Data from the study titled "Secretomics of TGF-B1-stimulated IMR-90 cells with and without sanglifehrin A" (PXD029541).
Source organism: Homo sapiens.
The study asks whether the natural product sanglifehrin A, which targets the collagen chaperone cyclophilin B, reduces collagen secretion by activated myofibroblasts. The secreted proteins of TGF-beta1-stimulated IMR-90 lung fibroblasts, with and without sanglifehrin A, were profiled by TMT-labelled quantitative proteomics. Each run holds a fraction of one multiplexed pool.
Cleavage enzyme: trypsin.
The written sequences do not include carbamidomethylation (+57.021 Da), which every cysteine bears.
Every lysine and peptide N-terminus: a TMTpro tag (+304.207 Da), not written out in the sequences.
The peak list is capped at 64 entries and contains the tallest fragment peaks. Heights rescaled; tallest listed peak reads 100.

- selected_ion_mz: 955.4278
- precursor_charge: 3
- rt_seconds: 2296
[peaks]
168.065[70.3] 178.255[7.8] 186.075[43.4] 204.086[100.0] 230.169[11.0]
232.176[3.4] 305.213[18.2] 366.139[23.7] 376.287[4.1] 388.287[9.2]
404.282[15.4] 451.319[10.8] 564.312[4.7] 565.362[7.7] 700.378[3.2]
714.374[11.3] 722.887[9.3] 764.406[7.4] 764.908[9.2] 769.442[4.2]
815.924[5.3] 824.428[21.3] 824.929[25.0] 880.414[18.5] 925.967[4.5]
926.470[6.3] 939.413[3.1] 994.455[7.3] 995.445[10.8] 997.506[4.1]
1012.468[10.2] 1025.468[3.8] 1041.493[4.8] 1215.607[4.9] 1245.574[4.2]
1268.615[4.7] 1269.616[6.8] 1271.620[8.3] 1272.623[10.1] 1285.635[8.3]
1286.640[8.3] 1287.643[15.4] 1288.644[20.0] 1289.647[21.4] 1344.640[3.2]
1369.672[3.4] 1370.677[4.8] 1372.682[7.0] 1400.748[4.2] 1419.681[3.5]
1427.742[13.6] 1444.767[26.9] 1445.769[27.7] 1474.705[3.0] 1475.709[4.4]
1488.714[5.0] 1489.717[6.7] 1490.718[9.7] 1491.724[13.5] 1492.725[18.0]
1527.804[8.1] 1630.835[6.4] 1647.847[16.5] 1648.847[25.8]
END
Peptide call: VCSNDN(+1419.50)K
Estimated probability: 90%
PTMs: an N-glycan of composition HexNAc3Hex5 on N6; Elemental formula: C101[13C]14H192N16[15N]4O60S; Monoisotopic mass: 2863.2659 Da; Error: -1.5 ppm; Explained intensity: 60%; Cleavages seen: 4 of 6
Annotation:
204.09 HexNAc
168.07 HexNAc-2H2O
186.08 HexNAc-H2O
1445.77 Y0 isotope
1444.77 Y0
1648.85 Y1 isotope
824.93 Y1 2+ isotope
366.14 HexHexNAc
824.43 Y1 2+
880.41 b(5)
305.21 cleaved tag
1647.85 Y1
404.28 b(1)
451.32 y(1)
722.89 Y0 2+
565.36 y(2)
994.46 b(6)
926.47 Y2 2+ isotope
1041.49 y(6)
564.31 b(2)
925.97 Y2 2+
376.29 a(1)